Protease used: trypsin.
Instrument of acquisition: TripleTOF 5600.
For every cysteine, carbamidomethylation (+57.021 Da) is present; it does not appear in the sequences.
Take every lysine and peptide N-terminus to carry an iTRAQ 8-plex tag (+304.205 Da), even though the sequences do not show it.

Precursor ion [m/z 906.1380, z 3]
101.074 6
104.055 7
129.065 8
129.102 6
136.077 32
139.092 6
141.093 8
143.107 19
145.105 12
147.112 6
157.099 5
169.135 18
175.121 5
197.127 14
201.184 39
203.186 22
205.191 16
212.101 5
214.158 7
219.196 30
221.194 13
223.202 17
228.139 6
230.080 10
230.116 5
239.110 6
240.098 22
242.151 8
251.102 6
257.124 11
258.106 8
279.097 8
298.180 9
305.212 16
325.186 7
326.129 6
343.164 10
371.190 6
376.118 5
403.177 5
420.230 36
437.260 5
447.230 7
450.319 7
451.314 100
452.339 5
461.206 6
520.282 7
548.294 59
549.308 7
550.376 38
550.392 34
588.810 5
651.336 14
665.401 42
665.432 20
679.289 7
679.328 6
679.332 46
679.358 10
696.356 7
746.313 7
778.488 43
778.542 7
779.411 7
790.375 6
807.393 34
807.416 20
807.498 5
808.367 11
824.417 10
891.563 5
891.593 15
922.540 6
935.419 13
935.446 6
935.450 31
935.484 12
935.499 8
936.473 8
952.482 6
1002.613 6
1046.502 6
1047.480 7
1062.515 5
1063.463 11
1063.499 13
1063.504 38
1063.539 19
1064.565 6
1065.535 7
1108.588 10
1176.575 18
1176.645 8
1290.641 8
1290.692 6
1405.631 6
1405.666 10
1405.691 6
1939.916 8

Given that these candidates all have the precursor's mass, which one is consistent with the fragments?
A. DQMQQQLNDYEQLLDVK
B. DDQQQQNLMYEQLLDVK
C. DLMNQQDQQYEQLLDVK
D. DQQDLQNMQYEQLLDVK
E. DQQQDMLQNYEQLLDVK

Choose A, DQMQQQLNDYEQLLDVK.

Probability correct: 99%
Identified fragments: 104.055 M immonium | 136.077 Y immonium | 305.212 intact tag | 371.190 int EQL | 420.230 b1 | 451.314 y1 | 548.294 b2 | 550.392 y2 | 651.336 a3 | 665.401 y3 | 679.332 b3 | 778.488 y4 | 790.375 b4-NH3 | 807.393 b4 | 891.593 y5 | 935.450 b5 | 1002.613 y6-NH3 | 1046.502 b6-NH3 | 1063.504 b6 | 1176.575 b7 | 1290.641 b8 | 1405.666 b9